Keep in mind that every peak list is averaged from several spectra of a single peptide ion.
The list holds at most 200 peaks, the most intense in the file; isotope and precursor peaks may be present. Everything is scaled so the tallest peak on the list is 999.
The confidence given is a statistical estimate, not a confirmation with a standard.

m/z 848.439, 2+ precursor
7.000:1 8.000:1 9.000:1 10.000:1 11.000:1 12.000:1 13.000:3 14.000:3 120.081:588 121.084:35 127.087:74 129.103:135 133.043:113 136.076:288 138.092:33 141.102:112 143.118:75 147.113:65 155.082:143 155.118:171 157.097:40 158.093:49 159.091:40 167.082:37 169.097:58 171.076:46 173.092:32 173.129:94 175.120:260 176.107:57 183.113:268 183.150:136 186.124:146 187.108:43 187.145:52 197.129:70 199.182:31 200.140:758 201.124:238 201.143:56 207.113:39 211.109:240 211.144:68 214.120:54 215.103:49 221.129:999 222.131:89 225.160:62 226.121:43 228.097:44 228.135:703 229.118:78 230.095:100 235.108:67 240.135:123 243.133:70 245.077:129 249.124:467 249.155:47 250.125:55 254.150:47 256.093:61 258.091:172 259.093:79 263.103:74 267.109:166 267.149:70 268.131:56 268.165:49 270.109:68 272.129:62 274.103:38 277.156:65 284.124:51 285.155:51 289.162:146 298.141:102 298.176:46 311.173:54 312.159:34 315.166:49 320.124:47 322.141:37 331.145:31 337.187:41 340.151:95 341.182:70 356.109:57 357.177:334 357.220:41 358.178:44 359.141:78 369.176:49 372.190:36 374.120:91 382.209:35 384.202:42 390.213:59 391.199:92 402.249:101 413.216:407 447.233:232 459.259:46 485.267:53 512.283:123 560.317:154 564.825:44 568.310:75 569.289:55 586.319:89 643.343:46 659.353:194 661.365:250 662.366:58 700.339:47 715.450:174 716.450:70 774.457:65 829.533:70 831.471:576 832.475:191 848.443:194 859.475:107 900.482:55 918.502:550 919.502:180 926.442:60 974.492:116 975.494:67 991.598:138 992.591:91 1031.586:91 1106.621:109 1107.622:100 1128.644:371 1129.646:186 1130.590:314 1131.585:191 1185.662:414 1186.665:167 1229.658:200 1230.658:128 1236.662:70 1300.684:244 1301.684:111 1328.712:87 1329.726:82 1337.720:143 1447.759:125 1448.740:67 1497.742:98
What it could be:
1) TFFDGPLSGLTLGTGGR: 99%
Mods: none | Monoisotopic mass: 1694.8628 Da | Intensity explained: 39% | Cleavages seen: 14 of 16 | From protein: Ferrichrome outer membrane transporter/phage receptor (fhuA, P06971) | Position in protein: 654-670 | Order not shown by the fragments: T1-F2
Ions assigned: 120.081 -> immonium F; 121.084 -> immonium F isotope; 158.093 -> y1-NH3+; 175.120 -> y1+; 221.129 -> a2+; 222.131 -> a2+ isotope; 249.124 -> b2+; 250.125 -> b2+ isotope; 268.165 -> internal GPL; 270.109 -> internal DGP; 289.162 -> y3+; 298.176 -> internal PLS; 320.124 -> internal FDG; 390.213 -> y4+; 447.233 -> y5+; 560.317 -> y6+; 564.825 -> y12++; 661.365 -> y7+; 662.366 -> y7+ isotope; 774.457 -> y8+; 831.471 -> y9+; 832.475 -> y9+ isotope; 848.443 -> precursor++; 918.502 -> y10+; 919.502 -> y10+ isotope; 1031.586 -> y11+; 1128.644 -> y12+; 1129.646 -> y12+ isotope; 1185.662 -> y13+; 1186.665 -> y13+ isotope; 1300.684 -> y14+; 1301.684 -> y14+ isotope; 1447.759 -> y15+; 1448.740 -> y15+ isotope

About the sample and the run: Organism of origin: Escherichia coli. The technique used to fragment the peptides was HCD.